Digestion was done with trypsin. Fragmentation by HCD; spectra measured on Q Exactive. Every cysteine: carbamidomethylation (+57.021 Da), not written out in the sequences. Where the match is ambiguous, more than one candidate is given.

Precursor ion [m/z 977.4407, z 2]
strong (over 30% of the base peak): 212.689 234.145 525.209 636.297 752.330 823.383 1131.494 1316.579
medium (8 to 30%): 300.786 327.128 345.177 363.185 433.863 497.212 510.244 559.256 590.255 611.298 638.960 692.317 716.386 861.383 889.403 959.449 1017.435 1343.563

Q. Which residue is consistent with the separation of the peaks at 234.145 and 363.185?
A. The spacing of 129.040 matches glutamate (E), whose residue mass is 129.043.

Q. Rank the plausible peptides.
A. (pyro)-QFEHLNHQNPDTFESK 0.99

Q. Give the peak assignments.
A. 525.209 b4, 823.383 y7, 234.145 y2, 1131.494 b9, 1316.579 y11, 752.330 b6, 1343.563 b11, 497.212 a4, 327.128 internal-NPD, 1017.435 b8, 363.185 y3, 345.177 y3-H2O, 889.403 b7, 611.298 y5, 510.244 y4

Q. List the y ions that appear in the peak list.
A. y2, y3, y4, y5, y7 and y11.